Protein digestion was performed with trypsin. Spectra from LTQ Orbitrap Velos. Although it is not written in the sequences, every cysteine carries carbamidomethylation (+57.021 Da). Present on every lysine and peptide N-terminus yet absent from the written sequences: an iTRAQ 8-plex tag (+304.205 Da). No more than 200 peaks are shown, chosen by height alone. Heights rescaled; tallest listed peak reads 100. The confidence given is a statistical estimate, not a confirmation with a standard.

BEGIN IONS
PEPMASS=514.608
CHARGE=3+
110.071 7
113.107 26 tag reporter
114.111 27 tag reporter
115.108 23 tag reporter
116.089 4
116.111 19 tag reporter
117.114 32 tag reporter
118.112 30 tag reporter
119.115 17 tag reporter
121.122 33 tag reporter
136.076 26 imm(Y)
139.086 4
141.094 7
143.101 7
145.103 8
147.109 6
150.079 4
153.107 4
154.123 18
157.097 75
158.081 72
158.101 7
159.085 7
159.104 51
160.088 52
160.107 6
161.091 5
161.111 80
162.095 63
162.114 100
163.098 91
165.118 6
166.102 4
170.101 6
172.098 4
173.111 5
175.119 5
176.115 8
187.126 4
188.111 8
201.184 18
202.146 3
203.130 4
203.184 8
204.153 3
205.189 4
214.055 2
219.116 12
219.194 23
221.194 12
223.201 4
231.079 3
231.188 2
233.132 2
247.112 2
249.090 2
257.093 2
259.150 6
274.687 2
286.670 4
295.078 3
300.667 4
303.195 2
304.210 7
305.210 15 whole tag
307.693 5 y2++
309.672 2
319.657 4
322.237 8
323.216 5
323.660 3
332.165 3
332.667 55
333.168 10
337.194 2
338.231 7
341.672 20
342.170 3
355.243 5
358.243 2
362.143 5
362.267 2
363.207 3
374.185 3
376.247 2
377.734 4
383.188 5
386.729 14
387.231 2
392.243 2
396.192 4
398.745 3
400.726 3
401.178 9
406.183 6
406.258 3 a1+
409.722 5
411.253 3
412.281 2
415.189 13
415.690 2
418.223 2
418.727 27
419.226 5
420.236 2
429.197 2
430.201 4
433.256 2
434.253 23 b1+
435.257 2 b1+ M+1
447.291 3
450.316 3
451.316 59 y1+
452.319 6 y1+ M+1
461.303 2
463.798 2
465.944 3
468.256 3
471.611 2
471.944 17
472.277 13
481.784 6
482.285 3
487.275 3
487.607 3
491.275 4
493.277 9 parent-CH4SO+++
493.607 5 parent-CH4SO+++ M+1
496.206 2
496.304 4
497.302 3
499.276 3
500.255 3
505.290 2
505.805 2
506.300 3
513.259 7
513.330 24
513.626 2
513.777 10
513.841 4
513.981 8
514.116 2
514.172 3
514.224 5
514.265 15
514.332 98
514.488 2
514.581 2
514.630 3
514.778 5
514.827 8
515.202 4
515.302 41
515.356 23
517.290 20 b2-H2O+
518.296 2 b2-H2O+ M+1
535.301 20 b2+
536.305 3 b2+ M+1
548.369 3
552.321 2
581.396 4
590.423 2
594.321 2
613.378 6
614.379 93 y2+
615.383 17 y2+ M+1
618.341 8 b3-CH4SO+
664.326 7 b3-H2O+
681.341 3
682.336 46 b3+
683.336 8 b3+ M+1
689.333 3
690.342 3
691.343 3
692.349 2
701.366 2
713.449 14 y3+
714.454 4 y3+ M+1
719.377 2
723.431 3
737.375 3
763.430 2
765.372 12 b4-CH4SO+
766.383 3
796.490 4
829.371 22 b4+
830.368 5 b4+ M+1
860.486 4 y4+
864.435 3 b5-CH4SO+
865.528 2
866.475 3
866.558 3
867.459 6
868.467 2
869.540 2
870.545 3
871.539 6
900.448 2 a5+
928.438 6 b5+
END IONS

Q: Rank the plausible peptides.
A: ETM[Oxidation]M[Oxidation]VYK
Match confidence: secure, 99%

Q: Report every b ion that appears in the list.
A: b1, b2, b3, b4 and b5.